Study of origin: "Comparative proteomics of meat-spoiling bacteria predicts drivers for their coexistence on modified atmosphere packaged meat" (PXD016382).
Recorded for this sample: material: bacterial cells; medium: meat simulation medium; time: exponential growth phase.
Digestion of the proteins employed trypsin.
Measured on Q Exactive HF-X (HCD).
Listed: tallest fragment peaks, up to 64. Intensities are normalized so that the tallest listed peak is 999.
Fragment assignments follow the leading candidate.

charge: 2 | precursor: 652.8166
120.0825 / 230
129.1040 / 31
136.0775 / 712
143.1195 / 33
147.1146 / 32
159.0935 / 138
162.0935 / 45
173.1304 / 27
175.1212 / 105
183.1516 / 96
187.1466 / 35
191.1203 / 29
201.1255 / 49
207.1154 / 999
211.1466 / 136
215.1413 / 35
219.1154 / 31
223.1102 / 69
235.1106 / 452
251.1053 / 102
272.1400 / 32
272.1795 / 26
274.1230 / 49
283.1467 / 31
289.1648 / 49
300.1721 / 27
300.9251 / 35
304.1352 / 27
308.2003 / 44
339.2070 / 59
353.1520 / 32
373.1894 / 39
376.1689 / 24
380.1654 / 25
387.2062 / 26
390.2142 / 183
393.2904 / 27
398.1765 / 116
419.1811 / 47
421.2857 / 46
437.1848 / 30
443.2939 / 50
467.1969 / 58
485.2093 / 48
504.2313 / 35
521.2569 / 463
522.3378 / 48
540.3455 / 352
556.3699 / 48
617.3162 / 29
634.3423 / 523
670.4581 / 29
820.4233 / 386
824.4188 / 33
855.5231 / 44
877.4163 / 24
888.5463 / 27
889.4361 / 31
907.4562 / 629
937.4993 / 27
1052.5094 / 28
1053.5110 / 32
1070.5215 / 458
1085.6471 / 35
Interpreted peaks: a2 at 207.1154; imm. Y at 136.0775; y7 at 907.4562; y5 at 634.3423; y4 at 521.2569; y8 at 1070.5215; b2 at 235.1106; y6 at 820.4233; imm. F at 120.0825; y3 at 390.2142; imm. W at 159.0935; b3 at 398.1765; y1 at 175.1212; int(YS) at 251.1053; int(YS-CO) at 223.1102; b4-H2O at 467.1969; int(SW) at 274.1230; y2 at 289.1648; b4 at 485.2093; y3-NH3 at 373.1894; y4-NH3 at 504.2313; y8-H2O isotope at 1053.5110; y2-NH3 at 272.1400; int(YSW) at 437.1848; y5-NH3 at 617.3162; y8-H2O at 1052.5094; int(WL) at 300.1721; int(SWL) at 387.2062; int(WL-CO) at 272.1795; b3-H2O at 380.1654
Interpretation: SFYSWLMTNR
Certainty: 0.99
Not ruled out: none in contention
Mods: none
Precursor error: +12.8 ppm
Intensity explained: 78%
Neutral mass: 1303.619 Da
Order taken from the database: S1-F2